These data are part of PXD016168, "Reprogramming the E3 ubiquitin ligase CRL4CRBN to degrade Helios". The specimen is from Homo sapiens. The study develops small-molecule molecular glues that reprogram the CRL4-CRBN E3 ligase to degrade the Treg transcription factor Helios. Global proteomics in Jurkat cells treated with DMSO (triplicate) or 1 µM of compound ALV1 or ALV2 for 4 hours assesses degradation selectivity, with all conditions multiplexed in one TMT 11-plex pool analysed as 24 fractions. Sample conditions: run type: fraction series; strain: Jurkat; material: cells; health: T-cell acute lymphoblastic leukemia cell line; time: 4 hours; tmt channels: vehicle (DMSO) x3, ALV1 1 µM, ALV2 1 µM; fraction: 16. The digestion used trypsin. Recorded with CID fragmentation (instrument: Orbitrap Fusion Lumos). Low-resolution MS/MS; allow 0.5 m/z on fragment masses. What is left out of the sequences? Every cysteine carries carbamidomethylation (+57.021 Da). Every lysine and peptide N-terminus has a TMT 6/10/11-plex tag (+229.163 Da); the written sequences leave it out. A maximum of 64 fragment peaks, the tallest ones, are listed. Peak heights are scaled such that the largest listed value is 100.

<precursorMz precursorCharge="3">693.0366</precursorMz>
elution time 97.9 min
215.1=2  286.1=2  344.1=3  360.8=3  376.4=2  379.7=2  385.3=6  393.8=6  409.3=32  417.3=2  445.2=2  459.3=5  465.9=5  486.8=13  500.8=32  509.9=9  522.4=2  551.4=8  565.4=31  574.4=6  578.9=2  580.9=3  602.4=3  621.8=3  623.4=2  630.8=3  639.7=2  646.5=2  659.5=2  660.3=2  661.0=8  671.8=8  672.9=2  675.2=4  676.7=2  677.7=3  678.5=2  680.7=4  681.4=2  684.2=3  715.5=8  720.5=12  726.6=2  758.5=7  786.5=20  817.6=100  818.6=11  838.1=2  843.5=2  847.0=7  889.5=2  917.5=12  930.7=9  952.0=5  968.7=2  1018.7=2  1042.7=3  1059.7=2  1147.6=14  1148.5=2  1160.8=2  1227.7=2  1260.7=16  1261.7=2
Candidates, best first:
- AAS(fo)DIAMTELPPTHPIR | 0.85
Mass error: +0.1 ppm
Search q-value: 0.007
Protein's organism: Homo sapiens
Neutral mass: 2076.088 Da
Order not fixed by the main ion series: A1-D4, P15-I16
Fragment ions: 360.8 y_6^2+ | 385.3 y_3 | 409.3 y_7^2+ | 465.9 y_8^2+ | 486.8 y_13-H2O^3+ | 500.8 b_8-H2O^2+ | 509.9 b_8^2+ | 522.4 y_4 | 565.4 b_9-H2O^2+ | 580.9 y_10^2+ | 602.4 b_4 | 621.8 b_10-H2O^2+ | 623.4 y_5 | 646.5 y_11^2+ | 715.5 b_5 | 720.5 y_6 | 758.5 a_6 | 786.5 b_6 | 817.6 y_7 | 818.6 y_7 iso1 | 838.1 b_14-H2O^2+ | 847.0 b_14^2+ | 917.5 b_7 | 930.7 y_8 | 952.0 b_16^2+ | 1018.7 b_8 | 1042.7 y_9-NH3 | 1059.7 y_9 | 1147.6 b_9 | 1148.5 b_9 iso1 | 1160.8 y_10 | 1260.7 b_10 | 1261.7 b_10 iso1